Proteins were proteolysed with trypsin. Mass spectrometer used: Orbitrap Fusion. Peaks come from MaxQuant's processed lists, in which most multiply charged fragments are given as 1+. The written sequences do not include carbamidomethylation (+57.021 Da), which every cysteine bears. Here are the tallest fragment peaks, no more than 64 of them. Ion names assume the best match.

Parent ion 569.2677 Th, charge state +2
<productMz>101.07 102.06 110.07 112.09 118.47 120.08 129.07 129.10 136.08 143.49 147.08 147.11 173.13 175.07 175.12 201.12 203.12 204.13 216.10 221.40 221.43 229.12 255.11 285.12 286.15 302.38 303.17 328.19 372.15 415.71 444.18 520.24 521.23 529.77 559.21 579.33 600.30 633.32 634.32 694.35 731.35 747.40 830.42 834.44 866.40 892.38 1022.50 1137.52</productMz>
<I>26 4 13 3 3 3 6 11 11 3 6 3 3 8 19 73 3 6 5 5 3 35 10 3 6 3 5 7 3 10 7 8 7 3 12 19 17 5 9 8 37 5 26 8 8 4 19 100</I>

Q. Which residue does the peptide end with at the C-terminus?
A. Arginine, R.

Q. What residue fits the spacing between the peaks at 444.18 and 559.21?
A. A gap of 115.03 fits aspartate (D), residue mass 115.03.

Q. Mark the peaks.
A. 175.12 y1 | 303.17 y3 | 579.33 y5 | 694.35 y6 | 866.40 y8 | 1022.50 y9 | 444.18 b4 | 559.21 b5 | 892.38 b8 | 286.15 y3-NH3 | 255.11 b2-NH3 | 1137.52 precursor | 112.09 imm R-NH3 | 136.08 imm Y

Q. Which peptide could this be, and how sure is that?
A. DRGDDYLGAR
Confidence: 99%